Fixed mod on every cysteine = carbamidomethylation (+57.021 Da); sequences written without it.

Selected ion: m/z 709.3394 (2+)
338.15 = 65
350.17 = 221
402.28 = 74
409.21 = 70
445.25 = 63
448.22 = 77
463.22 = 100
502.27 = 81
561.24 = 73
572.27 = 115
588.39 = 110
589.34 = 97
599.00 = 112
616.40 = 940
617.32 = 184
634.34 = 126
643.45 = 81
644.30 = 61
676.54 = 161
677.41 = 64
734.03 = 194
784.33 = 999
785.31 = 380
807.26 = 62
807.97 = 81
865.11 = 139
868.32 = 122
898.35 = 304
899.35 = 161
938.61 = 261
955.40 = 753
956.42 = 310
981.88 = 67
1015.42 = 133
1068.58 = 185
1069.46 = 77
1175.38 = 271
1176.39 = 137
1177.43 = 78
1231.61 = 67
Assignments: y2 338.15, y3 409.21, y4 572.27, y6 784.33, y7 898.35, y8 955.40, y9 1068.58, y10 1231.61, y10++ 616.40, b3 350.17, b4 463.22, b6 634.34, b4-H2O 445.25, b5-H2O 502.27, y6 M+1 785.31, y7 M+1 899.35, y8 M+1 956.42, y9 M+1 1069.46
Best hit: SVYLGNPDYAYR - very high, 99%
Precursor mass error: -2.2 ppm
Matched intensity: 66%
Bonds covered: 8 of 11
Protein match: acireductone dioxygenase (Fe(2+)-requiring) (TCDM_08011, V5D947)
Protein positions: 277-288
Protein's organism: Trypanosoma cruzi
Order taken from the database: S1-V2, P7-D8, Y11-R12

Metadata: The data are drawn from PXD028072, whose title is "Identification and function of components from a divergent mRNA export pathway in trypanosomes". Species: Trypanosoma cruzi Dm28c. Affinity-purified proteins were run into 4–12% NuPAGE gel, silver-stained, excised and digested in-gel with trypsin; peptides were analysed by nano LC-MS/MS on C18 with an Orbitrap (data-dependent CID). Sample details: strain: Dm28c; genotype: wild type. Proteins were cut into peptides with trypsin. Spectra were acquired on LTQ Orbitrap XL ETD. Fragment tolerance: 0.5 m/z.